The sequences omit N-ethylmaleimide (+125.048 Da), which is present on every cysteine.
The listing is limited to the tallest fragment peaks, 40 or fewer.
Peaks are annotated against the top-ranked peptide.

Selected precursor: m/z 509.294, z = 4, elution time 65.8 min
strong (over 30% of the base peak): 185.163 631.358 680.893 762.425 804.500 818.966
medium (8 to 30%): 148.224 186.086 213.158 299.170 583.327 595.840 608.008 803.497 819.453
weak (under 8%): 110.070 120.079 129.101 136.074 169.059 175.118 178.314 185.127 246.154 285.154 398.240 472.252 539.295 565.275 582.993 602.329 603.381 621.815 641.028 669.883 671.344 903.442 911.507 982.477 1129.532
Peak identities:
y13 2+	762.425
y14 2+	818.966
a2	185.163
y11 2+	631.358
y12 2+	680.893
y16 3+	608.008
b2	213.158
internal GQ	186.086
y10 2+	595.840
internal GQI	299.170
y17 3+	641.028
Imm-Y	136.074
y16 2+	911.507
y9 2+	539.295
y4	472.252
y2	246.154
internal VGQ	285.154
Imm-H	110.070
b4	398.240
y1	175.118
internal AL	185.127
Best hit: IVGQIYVALLRAHQPEAR, 0.99
Mods: none
Molecular formula: C92H152N28O24
Calculated mass: 2033.1534 Da

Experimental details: The study's record names Yarrowia lipolytica and Rhodotorula toruloides. Sample details: strain: IFO0880; material: cells; method: label-free data-dependent acquisition, Orbitrap Fusion Lumos. Enzyme used for proteolysis: trypsin. These are HCD spectra.